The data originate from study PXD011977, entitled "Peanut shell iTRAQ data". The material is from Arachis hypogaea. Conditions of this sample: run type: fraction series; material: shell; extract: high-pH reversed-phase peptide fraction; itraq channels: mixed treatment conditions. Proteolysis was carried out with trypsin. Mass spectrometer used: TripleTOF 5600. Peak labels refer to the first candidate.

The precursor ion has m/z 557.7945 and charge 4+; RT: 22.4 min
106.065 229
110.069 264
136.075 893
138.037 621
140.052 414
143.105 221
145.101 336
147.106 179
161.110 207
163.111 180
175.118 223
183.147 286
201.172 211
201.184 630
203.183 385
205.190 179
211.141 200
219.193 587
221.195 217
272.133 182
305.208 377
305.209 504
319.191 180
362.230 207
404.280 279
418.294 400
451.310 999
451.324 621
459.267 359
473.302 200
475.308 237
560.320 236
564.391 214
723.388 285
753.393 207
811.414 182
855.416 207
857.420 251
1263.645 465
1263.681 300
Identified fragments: 136.075 immonium Y; 175.118 y1; 272.133 y2-NH3; 459.267 y4; 560.320 y5; 723.388 y6; 753.393 b10²⁺; 1263.681 b8
Match: (itraq8)-EVERPFSNLEYTGINR
Posterior probability: 90%
PTMs: an iTRAQ 8-plex tag on the N-terminus | Molecular formula: C91[13C]7H154N27[15N]O31 | Calculated mass: 2227.1540 Da | Backbone bonds with an ion: 5 of 15 | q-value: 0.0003 | Observed mass: 2227.149 Da | Order not shown by the fragments: E1-N8, L9-E10, G13-N15